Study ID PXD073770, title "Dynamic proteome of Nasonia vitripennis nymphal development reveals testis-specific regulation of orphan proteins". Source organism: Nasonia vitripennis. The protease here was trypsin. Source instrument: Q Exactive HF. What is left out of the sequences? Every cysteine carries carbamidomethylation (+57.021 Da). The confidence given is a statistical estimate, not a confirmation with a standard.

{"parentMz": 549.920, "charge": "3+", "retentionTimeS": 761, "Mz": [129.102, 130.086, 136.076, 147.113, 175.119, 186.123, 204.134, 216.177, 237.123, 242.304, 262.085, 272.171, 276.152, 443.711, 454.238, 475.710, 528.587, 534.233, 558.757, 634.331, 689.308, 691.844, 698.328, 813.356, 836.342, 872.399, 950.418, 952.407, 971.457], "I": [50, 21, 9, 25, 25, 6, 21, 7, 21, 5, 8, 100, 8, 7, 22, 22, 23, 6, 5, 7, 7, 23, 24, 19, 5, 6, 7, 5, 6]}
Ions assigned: 147.113 is y1 +K, 204.134 is y2 +G, 813.356 is y7, 454.238 is b4, 276.152 is b5++ +P, 698.328 is b6 +M[Oxidation], 950.418 is b8 +HD, 475.710 is b8++, 129.102 is y1-H2O, 130.086 is y1-NH3, 186.123 is y2-H2O, 634.331 is b6-CH4SO, 528.587 is parent-CH4SO+++, 136.076 is imm. Y
Candidate peptides: {"RPEAPM[Oxidation]HDETTYGK": 0.99}
Mods: oxidation on M6; Cleavages seen: 7 of 13; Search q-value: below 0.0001; Taxon: Nasonia vitripennis; Order not fixed by the main ion series: R1-A4, E9-Y12